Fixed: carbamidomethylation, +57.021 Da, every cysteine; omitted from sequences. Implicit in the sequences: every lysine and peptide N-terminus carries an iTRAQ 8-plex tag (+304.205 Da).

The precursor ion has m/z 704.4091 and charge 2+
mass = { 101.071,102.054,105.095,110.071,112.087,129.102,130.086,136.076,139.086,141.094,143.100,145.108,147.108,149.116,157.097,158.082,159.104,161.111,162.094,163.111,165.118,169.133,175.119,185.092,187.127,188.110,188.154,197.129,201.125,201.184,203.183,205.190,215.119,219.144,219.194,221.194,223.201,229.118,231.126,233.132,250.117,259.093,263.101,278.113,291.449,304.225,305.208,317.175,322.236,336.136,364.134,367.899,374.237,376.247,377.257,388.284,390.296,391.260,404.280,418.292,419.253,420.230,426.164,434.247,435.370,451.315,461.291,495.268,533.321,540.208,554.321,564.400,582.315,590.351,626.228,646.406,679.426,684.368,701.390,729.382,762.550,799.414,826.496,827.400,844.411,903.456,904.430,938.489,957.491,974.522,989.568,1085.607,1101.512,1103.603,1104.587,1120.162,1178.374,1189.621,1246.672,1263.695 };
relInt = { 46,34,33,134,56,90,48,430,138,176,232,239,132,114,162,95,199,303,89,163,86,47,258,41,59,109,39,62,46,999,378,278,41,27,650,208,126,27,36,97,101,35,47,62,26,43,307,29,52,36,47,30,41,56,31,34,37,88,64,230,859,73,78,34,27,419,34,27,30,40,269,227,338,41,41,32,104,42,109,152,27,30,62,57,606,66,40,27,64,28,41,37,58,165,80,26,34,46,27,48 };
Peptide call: GGYMMIK (tentative)
Observed mass: 1406.804 Da
Ions assigned:
419.253: b_2+
844.411: b_5+
136.076: imm. Y
451.315: y_1+
582.315: b_3+
554.321: a_3+
564.400: y_2+
391.260: a_2+
957.491: b_6+
826.496: y_4+
495.268: y_5++

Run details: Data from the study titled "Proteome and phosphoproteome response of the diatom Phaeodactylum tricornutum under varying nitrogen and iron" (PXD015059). The sample under study is from Phaeodactylum tricornutum. The sample: material: cells. The peptides come from proteins digested with trypsin. The instrument in this experiment was LTQ Orbitrap Velos.